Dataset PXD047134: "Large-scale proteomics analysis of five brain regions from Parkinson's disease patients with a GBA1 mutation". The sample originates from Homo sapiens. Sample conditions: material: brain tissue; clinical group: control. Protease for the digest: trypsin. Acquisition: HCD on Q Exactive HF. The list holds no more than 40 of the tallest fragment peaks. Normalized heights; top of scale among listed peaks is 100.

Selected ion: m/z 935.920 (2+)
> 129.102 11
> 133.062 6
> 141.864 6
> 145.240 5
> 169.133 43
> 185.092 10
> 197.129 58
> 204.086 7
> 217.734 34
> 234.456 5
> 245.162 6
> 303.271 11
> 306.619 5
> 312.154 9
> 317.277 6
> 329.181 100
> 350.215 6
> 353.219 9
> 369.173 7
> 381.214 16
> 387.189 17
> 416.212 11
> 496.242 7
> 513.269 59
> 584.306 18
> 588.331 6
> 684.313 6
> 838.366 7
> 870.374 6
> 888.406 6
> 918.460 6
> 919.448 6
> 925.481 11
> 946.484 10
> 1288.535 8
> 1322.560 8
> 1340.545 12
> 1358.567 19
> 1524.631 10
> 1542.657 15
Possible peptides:
- EKEPAEGNESSEAPSPVN | 90%
Modified residues: none; Calculated mass: 1869.8228 Da; Matched intensity: 71%; Bond coverage: 7 of 17; Protein: Neuronal cell adhesion molecule (NRCAM, Q92823); Protein's organism: Homo sapiens; Residues whose order the peaks leave open: E1-E3, P4-E6, G7-E12, P16-V17
Matched peaks: 329.181 -> y3 | 513.269 -> y5 | 197.129 -> int(PV) | 169.133 -> int(PV-CO) | 1358.567 -> b13 | 584.306 -> y6 | 387.189 -> b3 | 381.214 -> int(PSPV) | 1542.657 -> b15 | 1340.545 -> b13-H2O | 416.212 -> y4 | 185.092 -> int(PS) | 1524.631 -> b15-H2O | 312.154 -> y3-NH3 | 496.242 -> y5-NH3 | 838.366 -> b8-NH3 | 369.173 -> b3-H2O | 870.374 -> y9-NH3 | 684.313 -> b6 | 133.062 -> y1